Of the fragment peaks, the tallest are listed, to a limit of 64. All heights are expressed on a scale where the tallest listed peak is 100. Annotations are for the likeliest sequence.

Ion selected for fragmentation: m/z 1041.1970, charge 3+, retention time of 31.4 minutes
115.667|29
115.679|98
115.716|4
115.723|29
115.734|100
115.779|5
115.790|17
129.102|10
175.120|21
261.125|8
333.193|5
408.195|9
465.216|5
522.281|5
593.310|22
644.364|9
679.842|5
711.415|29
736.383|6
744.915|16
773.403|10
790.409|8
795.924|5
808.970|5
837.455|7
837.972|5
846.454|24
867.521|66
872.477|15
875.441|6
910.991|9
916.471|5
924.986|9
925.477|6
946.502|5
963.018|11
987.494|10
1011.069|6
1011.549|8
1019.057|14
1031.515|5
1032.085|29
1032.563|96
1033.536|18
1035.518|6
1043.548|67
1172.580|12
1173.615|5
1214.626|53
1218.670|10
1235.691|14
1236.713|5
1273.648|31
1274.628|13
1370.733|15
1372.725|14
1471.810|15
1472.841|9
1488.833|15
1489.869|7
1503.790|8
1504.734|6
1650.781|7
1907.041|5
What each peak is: 175.120 y1 +R | 790.409 y7 | 946.502 y9 +GV | 1043.548 y10 +P | 522.281 y10(2+) | 1172.580 y11 +E | 1273.648 y12 +T | 1372.725 y13 +V | 679.842 b11(2+) | 736.383 b12(2+) +L | 875.441 b14(2+) +FM | 924.986 b15(2+) +V | 916.471 b15-NH3(2+) | 1031.515 b17-NH3(2+) | 1035.518 parent-NH3(3+)
Likeliest peptide: M[+15.9949]NKILEVDRENLFMVTEPGVTTGEVQR, 90%
Mods: oxidation on M1 | Elemental formula: C133H221N37O45S2 | Monoisotopic mass: 3120.5584 Da | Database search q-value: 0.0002

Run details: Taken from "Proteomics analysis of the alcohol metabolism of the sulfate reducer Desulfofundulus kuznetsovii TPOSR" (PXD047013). This sample is of Desulfofundulus sp. TPOSR origin. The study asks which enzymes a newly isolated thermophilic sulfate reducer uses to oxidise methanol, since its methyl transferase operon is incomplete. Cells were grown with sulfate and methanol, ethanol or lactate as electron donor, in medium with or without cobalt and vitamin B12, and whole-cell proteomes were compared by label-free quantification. The sample: strain: TPOSR (DSM 110707); genome: GCF_011393055.1; material: cells; treatment: lactate (20 mM) as electron donor; time: mid-exponential phase. Proteins were subjected to digestion with trypsin. The instrument was Orbitrap Exploris 480, and the fragmentation method was HCD.